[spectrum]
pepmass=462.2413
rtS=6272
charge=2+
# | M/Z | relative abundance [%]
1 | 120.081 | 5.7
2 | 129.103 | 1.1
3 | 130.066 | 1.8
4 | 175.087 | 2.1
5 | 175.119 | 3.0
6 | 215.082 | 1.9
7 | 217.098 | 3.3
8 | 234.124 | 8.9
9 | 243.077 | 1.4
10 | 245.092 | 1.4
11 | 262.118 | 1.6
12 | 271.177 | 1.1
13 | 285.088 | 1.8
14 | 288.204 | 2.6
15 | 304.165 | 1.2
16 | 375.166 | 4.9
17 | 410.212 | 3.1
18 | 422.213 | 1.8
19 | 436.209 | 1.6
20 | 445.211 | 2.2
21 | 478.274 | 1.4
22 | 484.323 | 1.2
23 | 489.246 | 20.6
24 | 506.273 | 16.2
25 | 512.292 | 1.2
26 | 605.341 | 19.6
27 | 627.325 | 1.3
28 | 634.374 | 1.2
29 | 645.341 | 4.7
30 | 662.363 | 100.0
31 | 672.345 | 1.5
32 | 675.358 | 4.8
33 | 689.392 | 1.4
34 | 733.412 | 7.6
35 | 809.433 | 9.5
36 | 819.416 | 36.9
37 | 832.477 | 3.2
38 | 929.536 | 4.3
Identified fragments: 120.081 (imm. F) | 175.119 (y1) | 234.124 (a2) | 245.092 (b2-NH3) | 262.118 (b2) | 271.177 (y2-NH3) | 288.204 (y2) | 304.165 (internal FGV) | 375.166 (internal GVW(+31.99)) | 489.246 (y3-NH3) | 506.273 (y3) | 605.341 (y4) | 645.341 (y5-NH3) | 662.363 (y5) | 809.433 (y6)
Candidate sequences:
* NFGVW(+31.99)LR [90%]
Molecular formula: C43H62N12O11; Monoisotopic mass: 922.4661 Da; Precursor error: +2.1 ppm; Cleavages seen: 6 of 6; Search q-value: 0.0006; Source protein: 60S ribosomal protein L18a (BN1205_072060, B9PLQ2); Location: 81-87; Taxon: Toxoplasma gondii; Stretches of unproven order: none

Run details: Species in the dataset: Homo sapiens and Toxoplasma gondii RH. Sample conditions: strain: RH AP2XII-1 mAID / AP2XI-2 mAID; material: infected human foreskin fibroblast cells; genotype: AP2XII-1 and AP2XI-2 conditional double knockdown (auxin-inducible degron); treatment: indole-3-acetic acid (AP2 depletion); time: 48 h; medium: DMEM with 10% fetal bovine serum. Enzymatic digestion was performed using trypsin. MS instrument: Q Exactive HF.